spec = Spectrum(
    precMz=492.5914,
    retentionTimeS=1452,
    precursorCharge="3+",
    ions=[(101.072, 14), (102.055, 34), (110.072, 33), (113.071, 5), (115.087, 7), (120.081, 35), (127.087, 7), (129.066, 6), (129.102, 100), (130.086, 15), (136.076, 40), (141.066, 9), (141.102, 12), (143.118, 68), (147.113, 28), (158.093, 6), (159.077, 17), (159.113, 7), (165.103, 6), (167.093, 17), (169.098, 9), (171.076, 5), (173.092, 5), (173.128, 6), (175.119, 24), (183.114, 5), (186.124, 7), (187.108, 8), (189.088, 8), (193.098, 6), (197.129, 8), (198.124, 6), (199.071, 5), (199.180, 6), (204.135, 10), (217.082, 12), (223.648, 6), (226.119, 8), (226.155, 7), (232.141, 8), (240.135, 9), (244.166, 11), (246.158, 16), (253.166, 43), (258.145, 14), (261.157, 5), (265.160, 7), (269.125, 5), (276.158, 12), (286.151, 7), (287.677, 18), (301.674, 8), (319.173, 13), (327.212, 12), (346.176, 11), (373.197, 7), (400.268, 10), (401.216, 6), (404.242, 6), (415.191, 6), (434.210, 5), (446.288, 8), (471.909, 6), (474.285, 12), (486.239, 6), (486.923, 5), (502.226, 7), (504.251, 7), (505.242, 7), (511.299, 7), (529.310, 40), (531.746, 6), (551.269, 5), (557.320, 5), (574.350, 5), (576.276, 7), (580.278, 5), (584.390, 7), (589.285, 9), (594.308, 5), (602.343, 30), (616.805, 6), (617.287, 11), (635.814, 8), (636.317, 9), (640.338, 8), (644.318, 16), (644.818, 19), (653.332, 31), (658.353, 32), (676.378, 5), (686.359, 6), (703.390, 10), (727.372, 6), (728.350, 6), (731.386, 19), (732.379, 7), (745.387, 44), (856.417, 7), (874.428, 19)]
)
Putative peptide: [Carbamidomethyl]-IRFQESEERPK, 0.85
Mods: carbamidomethylation on the N-terminus; Theoretical neutral mass: 1474.7528 Da; Precursor mass error: -0.3 ppm; Share of listed intensity explained: 51%; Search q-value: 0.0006; From protein: Heat shock 70 kDa protein 4 (HSPA4, F6YZJ4); Precursor neutral mass: 1474.752 Da; Residues whose order the peaks leave open: none
Peaks accounted for: 147.113 [y1]; 244.166 [y2]; 400.268 [y3]; 529.310 [y4]; 265.160 [y4^2]; 658.353 [y5]; 745.387 [y6]; 373.197 [y6^2]; 874.428 [y7]; 653.332 [y10^2]; 327.212 [b2]; 474.285 [b3]; 602.343 [b4]; 301.674 [b4^2]; 731.386 [b5]; 616.805 [b9^2]; 129.102 [y1-H2O]; 130.086 [y1-NH3]; 226.155 [y2-H2O]; 511.299 [y4-H2O]; 640.338 [y5-H2O]; 727.372 [y6-H2O]; 728.350 [y6-NH3]; 856.417 [y7-H2O]; 644.818 [y10-NH3^2]; 143.118 [a1]; 446.288 [a3]; 574.350 [a4]; 703.390 [a5]; 486.923 [parent-NH3^3]; 502.226 [int(SEER)]; 101.072 [Imm-Q]; 102.055 [Imm-E]; 120.081 [Imm-F]

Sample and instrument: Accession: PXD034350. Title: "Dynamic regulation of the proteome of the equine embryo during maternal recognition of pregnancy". Organism(s): Equus caballus. The proteins had been digested by trypsin. Mass spectrometer Q Exactive HF, fragmentation HCD.